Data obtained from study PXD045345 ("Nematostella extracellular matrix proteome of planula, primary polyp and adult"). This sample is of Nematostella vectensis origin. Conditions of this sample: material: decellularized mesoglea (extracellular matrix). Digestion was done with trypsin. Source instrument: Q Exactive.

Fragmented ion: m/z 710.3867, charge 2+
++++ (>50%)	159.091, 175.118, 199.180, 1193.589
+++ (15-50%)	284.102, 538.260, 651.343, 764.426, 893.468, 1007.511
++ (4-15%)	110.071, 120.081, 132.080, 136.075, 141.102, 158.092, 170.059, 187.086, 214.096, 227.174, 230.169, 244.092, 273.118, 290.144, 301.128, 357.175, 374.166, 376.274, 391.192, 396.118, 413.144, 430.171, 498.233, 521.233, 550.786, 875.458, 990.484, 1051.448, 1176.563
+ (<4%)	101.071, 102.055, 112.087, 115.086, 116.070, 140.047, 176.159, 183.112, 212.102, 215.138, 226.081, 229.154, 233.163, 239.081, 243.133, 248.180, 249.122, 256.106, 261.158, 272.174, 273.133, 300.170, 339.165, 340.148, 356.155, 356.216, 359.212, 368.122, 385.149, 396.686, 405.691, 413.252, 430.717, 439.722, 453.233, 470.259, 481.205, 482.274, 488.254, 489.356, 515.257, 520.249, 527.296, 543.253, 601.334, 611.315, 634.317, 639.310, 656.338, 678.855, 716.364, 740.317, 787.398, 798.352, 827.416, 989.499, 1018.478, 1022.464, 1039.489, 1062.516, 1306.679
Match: LIWNELLFTDR (99%)
Mods: none
Formula: C67H102N16O18
Monoisotopic mass: 1418.7558 Da
Intensity explained: 77%
Backbone bonds with an ion: 10 of 10
Observed mass: 1418.759 Da
Order not shown by the fragments: none
Annotated peaks:
mz,ion
175.118,y1 +R
290.144,y2 +D
391.192,y3 +T
538.260,y4 +F
651.343,y5 +L
764.426,y6 +L
893.468,y7 +E
1007.511,y8 +N
1193.589,y9 +W
1306.679,y10 +I
227.174,b2 +LI
413.252,b3 +W
527.296,b4 +N
656.338,b5 +E
158.092,y1-17
273.118,y2-17
374.166,y3-17
520.249,y4-18
521.233,y4-17
634.317,y5-17
875.458,y7-18
989.499,y8-18
990.484,y8-17
1176.563,y9-17
639.310,b5-17
199.180,a2
215.138,internal-EL-28
226.081,internal-NE-18
233.163,internal-LF-28
243.133,internal-EL
244.092,internal-NE
249.122,internal-FT
261.158,internal-LF
272.174,internal-IW-28
273.133,internal-WN-28
300.170,internal-IW
301.128,internal-WN
339.165,internal-NEL-18
356.216,internal-ELL
357.175,internal-NEL
430.171,internal-WNE
470.259,internal-NELL
543.253,internal-IWNE
102.055,imm. E
112.087,imm. R-17
120.081,imm. F
159.091,imm. W